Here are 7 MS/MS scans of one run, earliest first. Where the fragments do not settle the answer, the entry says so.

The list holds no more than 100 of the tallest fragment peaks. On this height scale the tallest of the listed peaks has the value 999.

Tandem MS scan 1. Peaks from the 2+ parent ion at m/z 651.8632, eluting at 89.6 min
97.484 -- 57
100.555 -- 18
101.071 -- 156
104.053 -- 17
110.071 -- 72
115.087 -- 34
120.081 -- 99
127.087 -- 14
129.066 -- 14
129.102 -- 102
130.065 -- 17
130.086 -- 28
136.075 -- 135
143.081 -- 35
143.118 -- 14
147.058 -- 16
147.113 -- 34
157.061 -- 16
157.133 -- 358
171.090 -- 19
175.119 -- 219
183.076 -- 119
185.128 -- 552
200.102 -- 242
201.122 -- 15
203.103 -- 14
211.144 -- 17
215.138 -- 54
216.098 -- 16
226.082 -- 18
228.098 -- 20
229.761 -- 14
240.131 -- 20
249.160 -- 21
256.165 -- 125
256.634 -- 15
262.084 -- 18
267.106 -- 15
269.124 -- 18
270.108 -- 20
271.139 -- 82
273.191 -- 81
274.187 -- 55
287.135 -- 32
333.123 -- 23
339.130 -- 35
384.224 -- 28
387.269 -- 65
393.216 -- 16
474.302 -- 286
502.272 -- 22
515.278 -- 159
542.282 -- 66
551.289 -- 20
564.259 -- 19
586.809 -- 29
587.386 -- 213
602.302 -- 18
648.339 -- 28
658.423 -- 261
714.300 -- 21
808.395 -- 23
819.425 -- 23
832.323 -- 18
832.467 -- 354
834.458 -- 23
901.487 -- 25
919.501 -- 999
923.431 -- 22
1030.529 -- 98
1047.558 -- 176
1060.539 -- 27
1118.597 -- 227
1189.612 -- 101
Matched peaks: 919.501 [y(8)]; 185.128 [b(2)]; 157.133 [a(2)]; 832.467 [y(7)]; 474.302 [y(4)]; 658.423 [y(6)]; 200.102 [int. AQ]; 1118.597 [y(10)]; 175.119 [y(1)]; 587.386 [y(5)]; 1047.558 [y(9)]; 515.278 [y(9)-H2O²⁺]; 101.071 [Imm-Q]; 256.165 [b(3)]; 1030.529 [y(9)-NH3]; 271.139 [int. AAQ]; 387.269 [y(3)]; 274.187 [y(2)]; 143.081 [int. AA]; 115.087 [int. AA-CO]; 287.135 [int. AQS]; 586.809 [y(11)-NH3²⁺]; 384.224 [b(4)]; 901.487 [y(8)-H2O]; 333.123 [int. SC[Propionamide]A]; 551.289 [y(10)-NH3²⁺]; 262.084 [int. SC[Propionamide]]; 269.124 [int. AQS-H2O]; 216.098 [int. QS]; 201.122 [int. LS]
Sequence: LAAQSC[Propionamide]ALSLVR
Reliability: very likely
Could also be: none
Modified residues: propionamide on C6 | Elemental formula: C55H99N17O17S

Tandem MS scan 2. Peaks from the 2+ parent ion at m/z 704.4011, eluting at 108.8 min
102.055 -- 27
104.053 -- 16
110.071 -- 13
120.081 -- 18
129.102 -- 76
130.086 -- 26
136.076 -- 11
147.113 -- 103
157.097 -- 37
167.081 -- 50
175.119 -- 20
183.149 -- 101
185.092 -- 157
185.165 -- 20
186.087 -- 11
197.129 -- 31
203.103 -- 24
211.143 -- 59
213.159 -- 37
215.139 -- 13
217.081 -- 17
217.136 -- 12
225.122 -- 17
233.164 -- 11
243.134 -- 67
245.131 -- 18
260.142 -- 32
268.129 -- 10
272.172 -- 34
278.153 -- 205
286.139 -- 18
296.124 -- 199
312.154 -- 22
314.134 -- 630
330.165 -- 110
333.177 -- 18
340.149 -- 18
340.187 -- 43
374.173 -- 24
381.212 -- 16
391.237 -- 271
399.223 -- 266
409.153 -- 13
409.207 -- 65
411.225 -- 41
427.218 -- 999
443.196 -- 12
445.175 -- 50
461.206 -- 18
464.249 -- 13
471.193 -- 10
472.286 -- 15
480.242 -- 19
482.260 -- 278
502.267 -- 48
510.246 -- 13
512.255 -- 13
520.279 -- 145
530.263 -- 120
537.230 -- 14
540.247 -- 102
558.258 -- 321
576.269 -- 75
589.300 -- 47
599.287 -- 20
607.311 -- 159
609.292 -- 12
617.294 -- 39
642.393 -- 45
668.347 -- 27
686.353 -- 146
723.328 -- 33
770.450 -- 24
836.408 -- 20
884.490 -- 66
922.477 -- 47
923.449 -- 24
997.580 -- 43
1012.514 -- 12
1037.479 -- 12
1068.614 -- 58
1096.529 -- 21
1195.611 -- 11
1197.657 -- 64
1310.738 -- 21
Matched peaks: 183.149 [a(2)]; 884.490 [y(8)]; 1197.657 [y(11)]; 211.143 [b(2)]; 1068.614 [y(10)]; 642.393 [y(6)]; 997.580 [y(9)]; 340.187 [b(3)]; 411.225 [b(4)]; 272.172 [y(2)]; 102.055 [Imm-E]; 770.450 [y(7)]; 1310.738 [y(12)]; 175.119 [y(1)]; 472.286 [y(4)]
Sequence: PLEALNQGLSLPR
Reliability: very likely
Could also be: none
Modified residues: none | Elemental formula: C62H106N18O19

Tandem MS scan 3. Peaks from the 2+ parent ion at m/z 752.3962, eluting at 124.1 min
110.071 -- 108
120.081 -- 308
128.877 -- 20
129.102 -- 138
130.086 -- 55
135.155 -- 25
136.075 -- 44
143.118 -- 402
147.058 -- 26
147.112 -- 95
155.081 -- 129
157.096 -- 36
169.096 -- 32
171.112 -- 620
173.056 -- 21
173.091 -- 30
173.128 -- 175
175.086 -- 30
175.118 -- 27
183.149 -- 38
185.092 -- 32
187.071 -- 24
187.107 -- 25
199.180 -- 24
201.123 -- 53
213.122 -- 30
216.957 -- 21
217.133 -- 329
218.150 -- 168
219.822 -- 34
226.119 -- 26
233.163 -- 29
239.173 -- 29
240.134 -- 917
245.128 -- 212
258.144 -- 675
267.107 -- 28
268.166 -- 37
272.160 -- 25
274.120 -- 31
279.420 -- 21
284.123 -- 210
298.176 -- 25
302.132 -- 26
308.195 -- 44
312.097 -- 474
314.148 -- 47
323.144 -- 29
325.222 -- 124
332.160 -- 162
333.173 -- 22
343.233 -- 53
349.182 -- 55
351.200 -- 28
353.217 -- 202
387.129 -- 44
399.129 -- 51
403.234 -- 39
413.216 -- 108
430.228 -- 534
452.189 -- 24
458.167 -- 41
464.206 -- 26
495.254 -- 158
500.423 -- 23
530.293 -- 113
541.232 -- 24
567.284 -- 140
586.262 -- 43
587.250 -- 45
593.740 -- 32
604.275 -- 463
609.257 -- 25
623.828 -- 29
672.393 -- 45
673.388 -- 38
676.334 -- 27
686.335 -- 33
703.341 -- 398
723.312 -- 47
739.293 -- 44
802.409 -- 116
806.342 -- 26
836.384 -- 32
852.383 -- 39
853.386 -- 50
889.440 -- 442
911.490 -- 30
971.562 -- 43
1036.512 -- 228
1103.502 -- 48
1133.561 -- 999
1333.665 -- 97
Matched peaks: 1133.561 [y(10)]; 240.134 [b(3)-H2O]; 258.144 [b(3)]; 171.112 [b(2)]; 430.228 [y(4)]; 604.275 [y(5)]; 889.440 [y(8)]; 143.118 [a(2)]; 703.341 [y(6)]; 217.133 [int. PF-CO]; 120.081 [Imm-F]; 1036.512 [y(9)]; 245.128 [int. PF]; 284.123 [int. PDA]; 353.217 [b(4)-H2O]; 218.150 [y(2)]; 332.160 [int. PFS]; 567.284 [y(10)²⁺]; 129.102 [y(1)-H2O]; 802.409 [y(7)]; 530.293 [int. PFSVV]; 1333.665 [y(12)]; 147.112 [y(1)]; 130.086 [y(1)-NH3]; 201.123 [y(2)-NH3]; 314.148 [int. PFS-H2O]; 587.250 [y(5)-NH3]; 387.129 [int. C[Propionamide]PD]; 586.262 [y(5)-H2O]; 458.167 [int. C[Propionamide]PDA]; 169.096 [int. VS-H2O]; 274.120 [int. VC[Propionamide]]; 623.828 [y(11)²⁺]; 187.107 [int. VS]; 298.176 [int. SLP]; 187.071 [int. DA]; 333.173 [y(3)]
Sequence: AVSLPFSVVC[Propionamide]PDAK
Reliability: likely
Could also be: none

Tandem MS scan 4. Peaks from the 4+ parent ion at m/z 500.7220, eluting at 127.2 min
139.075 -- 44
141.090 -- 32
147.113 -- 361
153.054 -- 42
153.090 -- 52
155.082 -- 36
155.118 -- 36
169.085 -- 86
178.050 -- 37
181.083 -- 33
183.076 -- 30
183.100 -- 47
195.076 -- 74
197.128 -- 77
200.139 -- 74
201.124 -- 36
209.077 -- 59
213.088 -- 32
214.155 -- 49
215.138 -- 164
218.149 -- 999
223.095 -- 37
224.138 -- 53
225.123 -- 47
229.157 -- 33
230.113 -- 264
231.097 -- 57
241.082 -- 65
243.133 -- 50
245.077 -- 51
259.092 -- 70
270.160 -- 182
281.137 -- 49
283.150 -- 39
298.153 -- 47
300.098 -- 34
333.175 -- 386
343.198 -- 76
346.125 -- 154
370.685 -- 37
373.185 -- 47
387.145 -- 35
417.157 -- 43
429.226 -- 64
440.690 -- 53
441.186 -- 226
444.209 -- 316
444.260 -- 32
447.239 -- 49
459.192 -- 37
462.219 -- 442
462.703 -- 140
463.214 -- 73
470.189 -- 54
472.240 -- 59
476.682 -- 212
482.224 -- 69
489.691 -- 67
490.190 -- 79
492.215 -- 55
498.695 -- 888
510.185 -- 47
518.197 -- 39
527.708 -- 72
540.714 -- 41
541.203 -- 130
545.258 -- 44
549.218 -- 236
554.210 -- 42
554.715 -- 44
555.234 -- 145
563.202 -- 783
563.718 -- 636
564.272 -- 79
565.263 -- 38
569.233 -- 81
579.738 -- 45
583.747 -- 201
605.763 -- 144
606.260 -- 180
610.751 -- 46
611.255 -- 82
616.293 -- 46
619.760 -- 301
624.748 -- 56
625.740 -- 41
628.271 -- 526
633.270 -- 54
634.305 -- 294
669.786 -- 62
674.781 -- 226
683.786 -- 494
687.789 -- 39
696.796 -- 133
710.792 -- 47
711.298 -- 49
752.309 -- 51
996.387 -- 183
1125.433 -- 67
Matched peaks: 218.149 [y(2)]; 462.219 [y(4)]; 333.175 [y(3)]; 147.113 [y(1)]; 444.209 [y(4)-H2O]; 634.305 [y(6)]; 230.113 [b(2)]; 996.387 [b(8)]; 346.125 [int. TED]; 343.198 [b(3)]; 200.139 [y(2)-H2O]; 1125.433 [b(9)]; 429.226 [y(8)-H2O²⁺]; 472.240 [b(4)]; 752.309 [b(6)]; 616.293 [y(6)-H2O]; 545.258 [y(5)-H2O]; 201.124 [y(2)-NH3]; 213.088 [b(2)-NH3]
Sequence: TQLEELEDELQATEDAK and a calcium ion in place of two protons (+37.947 Da), position not fixed by the fragments
Reliability: very likely
Could also be: none

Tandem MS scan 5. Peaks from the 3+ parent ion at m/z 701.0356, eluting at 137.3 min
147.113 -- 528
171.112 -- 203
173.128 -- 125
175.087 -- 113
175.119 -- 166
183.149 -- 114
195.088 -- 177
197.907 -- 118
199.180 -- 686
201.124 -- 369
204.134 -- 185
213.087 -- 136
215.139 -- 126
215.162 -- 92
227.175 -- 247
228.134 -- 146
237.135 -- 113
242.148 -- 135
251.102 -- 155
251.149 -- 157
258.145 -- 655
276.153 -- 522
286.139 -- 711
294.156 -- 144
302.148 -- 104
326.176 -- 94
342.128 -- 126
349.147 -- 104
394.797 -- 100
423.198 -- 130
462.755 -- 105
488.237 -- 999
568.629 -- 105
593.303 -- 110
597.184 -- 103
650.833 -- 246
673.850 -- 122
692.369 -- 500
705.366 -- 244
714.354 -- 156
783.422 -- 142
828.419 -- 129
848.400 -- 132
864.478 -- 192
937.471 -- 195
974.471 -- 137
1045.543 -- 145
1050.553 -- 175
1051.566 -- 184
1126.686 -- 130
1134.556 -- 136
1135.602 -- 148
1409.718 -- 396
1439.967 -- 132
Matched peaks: no ion series assigned
Sequence: no reliable match

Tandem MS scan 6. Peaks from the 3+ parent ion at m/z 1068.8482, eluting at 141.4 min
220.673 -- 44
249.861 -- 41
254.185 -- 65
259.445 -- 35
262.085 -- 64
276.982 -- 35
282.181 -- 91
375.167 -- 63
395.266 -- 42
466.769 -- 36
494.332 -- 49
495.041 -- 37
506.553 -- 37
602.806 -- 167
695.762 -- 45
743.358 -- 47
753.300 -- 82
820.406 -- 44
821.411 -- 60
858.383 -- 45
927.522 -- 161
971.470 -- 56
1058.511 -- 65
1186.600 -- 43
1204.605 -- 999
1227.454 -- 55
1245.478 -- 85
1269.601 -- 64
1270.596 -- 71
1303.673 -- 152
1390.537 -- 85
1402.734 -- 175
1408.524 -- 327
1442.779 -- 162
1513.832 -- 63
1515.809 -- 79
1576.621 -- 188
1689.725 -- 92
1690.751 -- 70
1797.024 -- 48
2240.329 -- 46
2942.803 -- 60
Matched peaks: 1204.605 [y(11)]; 1408.524 [b(11)]; 1576.621 [b(13)]; 1402.734 [y(13)]; 602.806 [y(11)²⁺]; 1303.673 [y(12)]; 1689.725 [b(14)]; 282.181 [int. PAI]; 1390.537 [b(11)-H2O]; 1245.478 [b(10)]; 1515.809 [y(14)]; 1227.454 [b(10)-H2O]; 494.332 [int. PAIIV]; 1797.024 [y(17)]; 820.406 [y(7)]; 1186.600 [y(11)-H2O]; 395.266 [int. PAII]
Sequence: IN[Deamidated]SNYEFC[Carbamidomethyl]DTYPAIIVVPTSVKDDDLSK
Reliability: toss-up
Could also be: INSN[Deamidated]YEFC[Carbamidomethyl]DTYPAIIVVPTSVKDDDLSK [long shot]
Localization is not certain.

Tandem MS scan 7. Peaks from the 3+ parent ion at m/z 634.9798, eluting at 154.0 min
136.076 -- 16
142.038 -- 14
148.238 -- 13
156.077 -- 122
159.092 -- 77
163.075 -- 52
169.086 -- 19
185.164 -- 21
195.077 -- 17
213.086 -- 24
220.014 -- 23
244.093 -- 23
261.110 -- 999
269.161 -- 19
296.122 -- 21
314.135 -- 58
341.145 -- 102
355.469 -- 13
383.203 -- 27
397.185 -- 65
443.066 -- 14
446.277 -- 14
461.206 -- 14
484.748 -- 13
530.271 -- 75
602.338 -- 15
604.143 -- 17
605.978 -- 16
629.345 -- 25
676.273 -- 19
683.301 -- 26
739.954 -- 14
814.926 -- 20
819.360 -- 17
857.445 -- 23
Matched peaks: 156.077 [y(1)]; 341.145 [int. PDQ]; 530.271 [y(4)]; 314.135 [b(3)-H2O]; 383.203 [y(3)]; 683.301 [int. PDQVQD]; 629.345 [y(5)]; 213.086 [b(2)-H2O]; 857.445 [y(7)]; 269.161 [y(2)]; 819.360 [b(7)]; 461.206 [b(4)-H2O]; 484.748 [y(8)-NH3²⁺]
Sequence: ETTFPDQVQDLVFNLH
Reliability: very likely
Could also be: none
Modified residues: none | Elemental formula: C86H127N21O28

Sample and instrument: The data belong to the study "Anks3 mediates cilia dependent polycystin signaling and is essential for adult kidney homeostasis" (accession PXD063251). Source species: Mus musculus. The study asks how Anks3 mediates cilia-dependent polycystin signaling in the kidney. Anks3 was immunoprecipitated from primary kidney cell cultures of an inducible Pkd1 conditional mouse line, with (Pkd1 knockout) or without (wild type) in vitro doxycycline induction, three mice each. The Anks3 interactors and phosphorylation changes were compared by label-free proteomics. Recorded for this sample: strain: Pkd1 flox/flox; Pax8rtTA; TetOCre; material: primary kidney cell culture; extract: anti-Anks3 immunoprecipitate, 75 kDa gel band. Protein digestion was performed with trypsin. Spectra were acquired on Q Exactive Plus.